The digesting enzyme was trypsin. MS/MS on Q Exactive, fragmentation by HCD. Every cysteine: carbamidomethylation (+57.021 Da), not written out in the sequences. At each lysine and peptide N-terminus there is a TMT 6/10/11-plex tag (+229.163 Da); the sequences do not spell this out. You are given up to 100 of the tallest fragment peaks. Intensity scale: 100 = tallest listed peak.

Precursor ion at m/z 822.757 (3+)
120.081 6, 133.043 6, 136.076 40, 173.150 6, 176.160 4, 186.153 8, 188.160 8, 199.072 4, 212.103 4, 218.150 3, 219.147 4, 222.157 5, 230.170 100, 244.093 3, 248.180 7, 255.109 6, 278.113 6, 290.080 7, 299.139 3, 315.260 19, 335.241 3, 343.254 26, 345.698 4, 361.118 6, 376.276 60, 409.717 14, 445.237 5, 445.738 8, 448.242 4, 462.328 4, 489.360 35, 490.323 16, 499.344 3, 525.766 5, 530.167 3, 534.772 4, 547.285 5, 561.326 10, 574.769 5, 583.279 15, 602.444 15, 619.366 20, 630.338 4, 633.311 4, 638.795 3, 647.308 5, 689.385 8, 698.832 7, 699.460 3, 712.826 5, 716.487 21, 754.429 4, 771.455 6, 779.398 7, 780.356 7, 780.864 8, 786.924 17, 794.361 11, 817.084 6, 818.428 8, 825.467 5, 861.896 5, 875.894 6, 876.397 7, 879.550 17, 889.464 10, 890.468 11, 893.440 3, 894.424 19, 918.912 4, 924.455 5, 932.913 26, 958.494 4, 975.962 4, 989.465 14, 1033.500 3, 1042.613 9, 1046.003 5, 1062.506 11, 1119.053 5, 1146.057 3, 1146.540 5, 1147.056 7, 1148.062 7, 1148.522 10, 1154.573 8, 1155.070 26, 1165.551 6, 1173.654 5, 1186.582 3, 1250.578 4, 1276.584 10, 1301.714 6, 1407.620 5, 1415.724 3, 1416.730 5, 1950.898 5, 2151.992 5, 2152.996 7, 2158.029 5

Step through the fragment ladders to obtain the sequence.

The precursor at m/z 822.757, charge 3+, has a neutral mass of 2465.249 Da.

y ladder, read from the C-terminal end, beginning with water plus a proton (19.018):
y1 376.276: +357.258 = K(+229.16)
y2 489.360: +113.084 = L/I
y3 602.444: +113.084 = L/I
y4 716.487: +114.043 = N
y5 879.550: +163.063 = Y
y6 1042.613: +163.063 = Y
y7 1173.654: +131.041 = M
y8 1301.714: +128.060 = Q
y9 1416.730: +115.016 = D
Subtracting the last y ion from MH+: 1049.53 = unidentified residues

b ladder (N-terminus first), start = proton (1.007):
b1 343.254: +342.247 = L/I with the terminal +229.16
b2 490.323: +147.069 = F
b3 619.366: +129.043 = E
b4 779.398: +160.032 = C(+57.02)
b5 894.424: +115.026 = D
b7 1165.551: +271.127 = a gap that may be D + R (this step gives no order)

From b 894.424, y 1416.730 and the neutral mass: 156.11 = R

So the match is LFECDRDQMYYNLLK, and its mass works out to 2465.249 Da. Caveat: nothing in these steps tells L from I.

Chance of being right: 0.99
Assigned peaks: 120.081 [immonium F], 133.043 [immonium C(cam)], 136.076 [immonium Y], 230.170 [whole tag], 244.093 [DQ internal], 278.113 [YN internal], 290.080 [EC internal], 315.260 [a1], 343.254 [b1], 376.276 [y1], 462.328 [a2], 489.360 [y2], 490.323 [b2], 525.766 [b6²⁺], 574.769 [b7-NH3²⁺], 583.279 [b7²⁺], 602.444 [y3], 619.366 [b3], 638.795 [b8-NH3²⁺], 647.308 [b8²⁺], 699.460 [y4-NH3], 712.826 [b9²⁺], 716.487 [y4], 779.398 [b4], 786.924 [y10²⁺], 794.361 [b10²⁺], 817.084 [parent-NH3³⁺], 875.894 [b11²⁺], 876.397 [b11²⁺ isotope], 879.550 [y5], 894.424 [b5], 924.455 [y12²⁺], 932.913 [b12²⁺], 989.465 [b13²⁺], 1033.500 [b6-NH3], 1042.613 [y6], 1046.003 [b14²⁺], 1062.506 [y14²⁺], 1148.522 [b7-NH3], 1165.551 [b7], 1173.654 [y7], 1276.584 [b8-NH3], 1301.714 [y8], 1407.620 [b9-NH3], 1416.730 [y9]